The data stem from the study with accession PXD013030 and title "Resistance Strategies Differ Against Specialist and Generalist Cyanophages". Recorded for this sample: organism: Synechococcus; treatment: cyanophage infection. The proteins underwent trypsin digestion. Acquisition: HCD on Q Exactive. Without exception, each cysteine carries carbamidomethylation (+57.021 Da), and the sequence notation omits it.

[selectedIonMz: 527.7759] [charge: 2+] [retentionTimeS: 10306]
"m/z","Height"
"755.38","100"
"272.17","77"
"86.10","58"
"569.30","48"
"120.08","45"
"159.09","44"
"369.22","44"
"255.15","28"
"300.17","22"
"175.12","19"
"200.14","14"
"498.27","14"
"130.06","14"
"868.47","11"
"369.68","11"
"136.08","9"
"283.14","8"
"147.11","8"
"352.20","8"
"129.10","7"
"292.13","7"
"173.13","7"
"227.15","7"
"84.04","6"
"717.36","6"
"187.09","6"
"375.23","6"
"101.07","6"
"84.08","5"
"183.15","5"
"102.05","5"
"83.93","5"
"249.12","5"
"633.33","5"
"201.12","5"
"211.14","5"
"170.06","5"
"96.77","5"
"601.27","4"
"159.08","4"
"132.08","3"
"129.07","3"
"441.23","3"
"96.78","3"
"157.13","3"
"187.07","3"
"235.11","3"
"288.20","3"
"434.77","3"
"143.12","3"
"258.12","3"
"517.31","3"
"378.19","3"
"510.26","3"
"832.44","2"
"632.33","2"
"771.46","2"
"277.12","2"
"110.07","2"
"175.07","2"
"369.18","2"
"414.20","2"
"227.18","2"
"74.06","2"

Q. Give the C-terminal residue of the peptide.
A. R = arginine.

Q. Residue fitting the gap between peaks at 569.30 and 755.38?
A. The two peaks differ by 186.08; this matches tryptophan (W), residue mass 186.08.

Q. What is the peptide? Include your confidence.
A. WLWAEPPR
Estimated probability: 0.99

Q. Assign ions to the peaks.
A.
- immonium E-H2O, 84.04
- immonium L/I, 86.10
- immonium E, 102.05
- immonium W, 159.09
- y1, 175.12
- y2-NH3, 255.15
- int WA, 258.12
- y2, 272.17
- b2, 300.17
- y3-NH3, 352.20
- y3, 369.22
- y6-NH3²⁺, 369.68
- y6²⁺, 378.19
- y4, 498.27
- y5, 569.30
- y6, 755.38
- y7, 868.47

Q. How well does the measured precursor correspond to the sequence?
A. Calculation gives m/z 527.7771, hence an error of -2.2 ppm.